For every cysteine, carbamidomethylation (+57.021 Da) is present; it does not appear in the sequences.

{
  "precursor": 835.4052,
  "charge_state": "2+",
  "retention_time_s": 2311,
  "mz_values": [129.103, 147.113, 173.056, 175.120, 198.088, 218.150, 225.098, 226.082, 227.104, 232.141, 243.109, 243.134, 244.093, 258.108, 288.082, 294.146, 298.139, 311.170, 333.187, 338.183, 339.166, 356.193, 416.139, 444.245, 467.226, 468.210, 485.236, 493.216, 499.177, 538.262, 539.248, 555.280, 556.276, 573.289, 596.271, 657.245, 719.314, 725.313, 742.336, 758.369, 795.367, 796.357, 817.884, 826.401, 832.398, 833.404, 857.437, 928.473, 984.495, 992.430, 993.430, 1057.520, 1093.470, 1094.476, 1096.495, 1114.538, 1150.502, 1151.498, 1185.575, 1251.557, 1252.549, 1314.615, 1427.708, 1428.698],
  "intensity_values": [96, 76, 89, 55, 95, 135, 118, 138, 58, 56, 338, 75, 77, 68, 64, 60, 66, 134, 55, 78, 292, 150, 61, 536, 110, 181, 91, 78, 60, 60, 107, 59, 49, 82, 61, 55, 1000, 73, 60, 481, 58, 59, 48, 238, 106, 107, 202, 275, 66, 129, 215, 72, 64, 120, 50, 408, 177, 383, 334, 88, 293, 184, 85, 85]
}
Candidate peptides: {"QNLEAGEAVGQEPEAK": 0.99}
Mods: none
Calculated mass: 1668.7955 Da
Error: +0.2 ppm
Intensity explained: 58%
Bond coverage: 12 of 15
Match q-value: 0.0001
Protein: Uncharacterized protein (GL50803_0016266, A8BS92)
Protein's organism: Giardia intestinalis
Measured neutral mass: 1668.796 Da
Order taken from the database: Q1-N2, G10-Q11, P13-E14
Explained peaks:
y(4): 444.245
y(7): 758.369
y(11): 1114.538
b(2): 243.109
y(12): 1185.575
b(3)-NH3: 339.166
y(9): 928.473
precursor-H2O^2+: 826.401
y(8): 857.437
y(13): 1314.615
b(4)-NH3: 468.210
b(3): 356.193
b(2)-NH3: 226.082
y(2): 218.150
b(2)-H2O: 225.098
b(4)-H2O: 467.226
b(5)-NH3: 539.248
y(1)-H2O: 129.103
b(4): 485.236
y(14): 1427.708
y(5): 573.289
b(3)-H2O: 338.183
y(1): 147.113
internal-LE: 243.134
b(7)-NH3: 725.313
y(10): 1057.520
internal-QE: 258.108
internal-PEA: 298.139
b(6)-NH3: 596.271
b(5)-H2O: 538.262
b(7): 742.336
y(5)-H2O: 555.280
b(8)-H2O: 795.367
internal-EP: 227.104
b(5): 556.276
Probable second peptide in the scan: GDDGATGTCIPECTGR (2+, m/z 833.84): b(2) 173.056, y(1) 175.120, y(2) 232.141, b(3) 288.082, y(3) 333.187, b(5) 416.139, y(4) 493.216, y(6) 719.314, y(7) 832.398, y(8) 992.430, y(9) 1093.470, y(10) 1150.502

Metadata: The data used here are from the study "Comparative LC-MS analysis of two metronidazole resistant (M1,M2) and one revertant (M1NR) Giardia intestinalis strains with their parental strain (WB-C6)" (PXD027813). Derived from Giardia lamblia ATCC 50803. The sample: material: trophozoite cells; medium: TYI-S-33; strain: WB-C6; genotype: parental, metronidazole sensitive. The enzyme used for digestion was trypsin. Instrument and fragmentation method: Q Exactive Plus, HCD.